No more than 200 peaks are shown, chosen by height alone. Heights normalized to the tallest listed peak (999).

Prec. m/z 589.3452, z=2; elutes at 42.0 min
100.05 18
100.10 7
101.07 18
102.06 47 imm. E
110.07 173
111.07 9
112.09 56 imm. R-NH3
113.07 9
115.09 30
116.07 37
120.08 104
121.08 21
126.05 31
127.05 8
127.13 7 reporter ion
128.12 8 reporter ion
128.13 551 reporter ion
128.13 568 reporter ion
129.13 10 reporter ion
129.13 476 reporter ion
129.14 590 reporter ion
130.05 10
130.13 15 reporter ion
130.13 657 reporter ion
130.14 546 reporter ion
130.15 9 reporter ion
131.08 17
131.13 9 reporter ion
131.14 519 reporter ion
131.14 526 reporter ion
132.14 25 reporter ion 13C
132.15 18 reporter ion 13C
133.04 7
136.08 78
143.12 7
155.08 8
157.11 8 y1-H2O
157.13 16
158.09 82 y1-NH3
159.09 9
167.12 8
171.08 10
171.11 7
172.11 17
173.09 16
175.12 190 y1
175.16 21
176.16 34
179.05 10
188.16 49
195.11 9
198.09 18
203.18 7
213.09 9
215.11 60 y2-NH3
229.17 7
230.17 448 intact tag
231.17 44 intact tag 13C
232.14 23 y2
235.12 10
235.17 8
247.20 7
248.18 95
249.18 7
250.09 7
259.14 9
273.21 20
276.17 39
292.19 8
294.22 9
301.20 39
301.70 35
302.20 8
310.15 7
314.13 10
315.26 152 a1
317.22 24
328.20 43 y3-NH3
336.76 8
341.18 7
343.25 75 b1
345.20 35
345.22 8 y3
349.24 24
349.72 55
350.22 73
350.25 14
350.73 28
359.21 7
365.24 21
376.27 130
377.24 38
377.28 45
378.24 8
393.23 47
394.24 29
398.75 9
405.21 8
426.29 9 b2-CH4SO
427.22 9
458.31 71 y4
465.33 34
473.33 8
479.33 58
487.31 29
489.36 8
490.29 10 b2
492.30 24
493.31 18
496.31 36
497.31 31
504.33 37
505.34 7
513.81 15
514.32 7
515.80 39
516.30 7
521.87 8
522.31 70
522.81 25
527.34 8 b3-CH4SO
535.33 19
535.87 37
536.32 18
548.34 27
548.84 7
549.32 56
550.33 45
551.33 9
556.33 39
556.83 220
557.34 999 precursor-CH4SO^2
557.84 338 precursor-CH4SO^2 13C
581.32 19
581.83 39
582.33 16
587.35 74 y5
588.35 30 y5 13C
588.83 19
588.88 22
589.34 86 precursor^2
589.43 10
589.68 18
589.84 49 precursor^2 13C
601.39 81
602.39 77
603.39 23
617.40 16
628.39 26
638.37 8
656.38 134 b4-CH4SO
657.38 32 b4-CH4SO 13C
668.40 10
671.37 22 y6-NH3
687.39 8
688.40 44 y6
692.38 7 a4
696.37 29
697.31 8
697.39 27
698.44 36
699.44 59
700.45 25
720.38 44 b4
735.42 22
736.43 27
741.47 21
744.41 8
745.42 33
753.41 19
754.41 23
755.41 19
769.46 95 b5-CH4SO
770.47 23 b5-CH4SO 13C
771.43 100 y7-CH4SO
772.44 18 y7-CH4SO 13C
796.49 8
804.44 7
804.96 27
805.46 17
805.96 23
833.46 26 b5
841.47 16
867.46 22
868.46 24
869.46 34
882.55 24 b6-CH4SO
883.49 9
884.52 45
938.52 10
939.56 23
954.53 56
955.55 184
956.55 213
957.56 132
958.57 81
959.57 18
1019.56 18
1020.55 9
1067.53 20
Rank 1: [TMT6plex]-LM[Oxidation]TEILGR
Reliability: confident
Next best: -
Chemical formula: C48[13C]4H93N12[15N]O15S
Error: +1.6 ppm
Intensity explained: 64%
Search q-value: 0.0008
Protein: Cleavage and polyadenylation specificity factor subunit 5 (NUDT21, O43809)
Protein positions: 124-131
Another precursor seems to contribute: [TMT6plex]-YVGFGNTPPPQK[TMT6plex]/3 at m/z 588.33, with y1 376.27, b2 492.30, y2 504.33, b3 549.32, y3 601.39, y4 698.44, b5 753.41, b6 867.46

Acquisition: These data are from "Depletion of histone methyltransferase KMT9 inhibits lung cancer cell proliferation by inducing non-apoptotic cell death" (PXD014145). The sample was sourced from Homo sapiens. Digestion of the proteins employed trypsin. MS2 spectra: HCD, acquired on Q Exactive.